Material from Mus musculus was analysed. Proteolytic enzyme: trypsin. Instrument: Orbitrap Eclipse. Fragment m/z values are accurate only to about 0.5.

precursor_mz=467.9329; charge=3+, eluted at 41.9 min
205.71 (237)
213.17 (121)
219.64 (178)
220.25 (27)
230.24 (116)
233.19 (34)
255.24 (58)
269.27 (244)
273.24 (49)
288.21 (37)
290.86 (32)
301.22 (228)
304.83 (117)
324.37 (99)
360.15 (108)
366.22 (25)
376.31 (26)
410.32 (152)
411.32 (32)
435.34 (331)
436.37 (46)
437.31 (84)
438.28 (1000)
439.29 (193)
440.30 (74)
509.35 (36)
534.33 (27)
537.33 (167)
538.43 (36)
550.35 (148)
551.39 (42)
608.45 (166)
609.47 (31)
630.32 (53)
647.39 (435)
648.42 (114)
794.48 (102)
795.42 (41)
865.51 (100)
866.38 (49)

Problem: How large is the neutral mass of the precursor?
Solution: Subtract 1.00728 from the m/z and multiply the result by 3: 1400.777 Da.

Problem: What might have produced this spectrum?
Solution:
  [TMT6plex]-AHVAFPDFLR (confidence 0.99)

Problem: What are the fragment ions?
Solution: {"219.64": "b2++", "269.27": "b3++", "273.24": "a1", "288.21": "y2", "301.22": "b1", "304.83": "b4++", "324.37": "y5++", "410.32": "a2", "435.34": "y3", "436.37": "y3 isotope", "438.28": "b2", "439.29": "b2 isotope", "509.35": "a3", "537.33": "b3", "538.43": "b3 isotope", "550.35": "y4", "608.45": "b4", "609.47": "b4 isotope", "630.32": "y5-NH3", "647.39": "y5", "648.42": "y5 isotope", "794.48": "y6", "795.42": "y6 isotope", "865.51": "y7", "866.38": "y7 isotope"}

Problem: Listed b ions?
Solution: b1, b2, b3 and b4.

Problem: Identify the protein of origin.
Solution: Sucrase-isomaltase, intestinal (Mgam2-ps, A0A571BDS5), residues 1340 to 1349.

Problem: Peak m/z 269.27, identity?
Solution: The annotation at m/z 269.27 is b3++, which stands for the first 3 residues (AHV), charge 2+.